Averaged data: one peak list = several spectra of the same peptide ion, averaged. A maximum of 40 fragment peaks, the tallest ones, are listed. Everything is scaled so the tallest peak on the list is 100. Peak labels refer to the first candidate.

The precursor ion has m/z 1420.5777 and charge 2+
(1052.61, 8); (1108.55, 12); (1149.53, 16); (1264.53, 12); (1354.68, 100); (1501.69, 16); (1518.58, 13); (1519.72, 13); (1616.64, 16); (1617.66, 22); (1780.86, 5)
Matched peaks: 1149.53 [y9], 1264.53 [y10 +D], 1616.64 [y13 +S(+79.97)GQ], 1518.58 [y13-H3PO4], 1617.66 [y14-H3PO4], 1780.86 [y15-H3PO4], 1052.61 [y17-H2O++], 1108.55 [b10-NH3], 1519.72 [y13-H3PO4 iso1]
Peptide: C(+57.02)GSTVITDQYVS(+79.97)GQDNS(+79.97)EHVVQEK
Assignment confidence: very weak, 20%
Alternatives: C(+57.02)GS(+79.97)TVITDQYVSGQDNS(+79.97)EHVVQEK - very weak, 5%; C(+57.02)GS(+79.97)TVITDQYVS(+79.97)GQDNSEHVVQEK - very weak, 5%
The peaks do not settle the modification site.

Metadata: Source species: Plasmodium falciparum. The spectra were recorded with CID fragmentation. Low-resolution MS/MS; allow 0.5 m/z on fragment masses.